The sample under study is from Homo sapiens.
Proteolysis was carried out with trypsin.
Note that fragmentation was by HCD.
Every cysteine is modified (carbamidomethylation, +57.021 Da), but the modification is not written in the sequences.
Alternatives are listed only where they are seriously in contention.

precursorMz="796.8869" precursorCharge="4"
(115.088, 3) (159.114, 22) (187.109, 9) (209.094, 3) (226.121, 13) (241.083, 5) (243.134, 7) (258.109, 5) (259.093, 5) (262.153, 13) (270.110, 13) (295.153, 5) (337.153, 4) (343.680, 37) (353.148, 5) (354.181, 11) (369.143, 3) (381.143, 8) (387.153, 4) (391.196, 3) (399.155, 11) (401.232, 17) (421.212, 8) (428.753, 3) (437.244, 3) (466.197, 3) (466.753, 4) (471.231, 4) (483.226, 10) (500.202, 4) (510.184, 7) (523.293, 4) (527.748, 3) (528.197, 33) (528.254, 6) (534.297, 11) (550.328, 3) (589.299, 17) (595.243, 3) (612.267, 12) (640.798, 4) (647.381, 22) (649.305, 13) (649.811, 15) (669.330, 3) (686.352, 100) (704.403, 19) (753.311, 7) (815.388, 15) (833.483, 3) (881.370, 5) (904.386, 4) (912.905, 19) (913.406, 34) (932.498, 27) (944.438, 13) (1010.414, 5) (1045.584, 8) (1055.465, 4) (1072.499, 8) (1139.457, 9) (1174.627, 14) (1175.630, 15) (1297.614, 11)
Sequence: SVPPPELIGPMLEPGDEEPQQEEPPTESR
Probability: 90%
Mods: none | Monoisotopic mass: 3183.4918 Da | Intensity explained: 75% | Bond coverage: 11 of 28 | Source protein: X antigen family member 3 (XAGE3, Q8WTP9) | Residues: 16-44 | Taxon: Homo sapiens
Fragment assignments: y6 = 686.352, y6^2 = 343.680, y16^2 13C = 913.406, int PGDEE = 528.197, a2 = 159.114, int PPPELI = 647.381, y16^2 = 912.905, y5 = 589.299, y7 = 815.388, y11^2 13C = 649.811, y2 = 262.153, y11^2 = 649.305, int PQ = 226.121, y8 = 944.438, int PGD = 270.110, int PQQEE = 612.267, int EPGD = 399.155, int PQQ = 354.181, y11 = 1297.614, int PPPEL = 534.297, int EPQQ = 483.226, b2 = 187.109, int PPPE = 421.212, y9 = 1072.499, int EL = 243.134, int EE = 259.093, y5^2 = 295.153, int EE-H2O = 241.083, int QE = 258.109, int QEE = 387.153, y11-NH3^2 = 640.798, y16-NH3^2 = 904.386, int PMLE = 471.231, y9-NH3 = 1055.465, y3 = 391.196, y9-H2O^2 = 527.748, y6-NH3 = 669.330, b8 = 833.483, int PPELI = 550.328, int QEE-H2O = 369.143, int PPEL = 437.244